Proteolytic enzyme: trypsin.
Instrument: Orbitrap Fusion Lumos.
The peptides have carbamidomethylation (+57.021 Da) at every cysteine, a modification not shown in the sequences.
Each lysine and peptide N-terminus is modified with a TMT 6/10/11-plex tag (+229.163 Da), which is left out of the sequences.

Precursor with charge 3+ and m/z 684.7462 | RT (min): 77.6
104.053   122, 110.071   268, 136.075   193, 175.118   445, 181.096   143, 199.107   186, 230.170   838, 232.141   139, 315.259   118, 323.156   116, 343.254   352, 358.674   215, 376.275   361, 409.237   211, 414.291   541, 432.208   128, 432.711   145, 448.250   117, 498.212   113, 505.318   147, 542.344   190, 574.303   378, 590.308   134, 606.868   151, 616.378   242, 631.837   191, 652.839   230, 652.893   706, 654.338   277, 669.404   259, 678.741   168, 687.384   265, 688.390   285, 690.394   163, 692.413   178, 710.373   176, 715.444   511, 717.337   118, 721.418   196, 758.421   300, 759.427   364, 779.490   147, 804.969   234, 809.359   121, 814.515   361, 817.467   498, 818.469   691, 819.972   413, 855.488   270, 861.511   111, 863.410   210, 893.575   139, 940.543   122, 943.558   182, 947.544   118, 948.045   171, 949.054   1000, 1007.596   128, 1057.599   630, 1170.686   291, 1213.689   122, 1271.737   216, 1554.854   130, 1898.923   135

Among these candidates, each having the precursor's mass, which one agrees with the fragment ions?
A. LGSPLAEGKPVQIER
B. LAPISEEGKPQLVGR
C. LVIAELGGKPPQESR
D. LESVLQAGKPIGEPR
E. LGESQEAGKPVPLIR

LAPISEEGKPQLVGR (B).

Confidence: 99%
Assigned peaks: y1 (175.118); whole tag (230.170); y2 (232.141); a1 (315.259); b1 (343.254); b2 (414.291); y7-NH3++ (505.318); y8++ (542.344); y9++ (606.868); y6 (669.404); prec-H2O+++ (678.741); b9++ (692.413); b11++ (804.969); y13++ (819.972); y14++ (855.488); b12++ (861.511)
Apparently also in the isolation window: AASDIAMTELPPTHPIR [z=3] - b4 (574.303); b5 (687.384); b6 (758.421); y7 (817.467)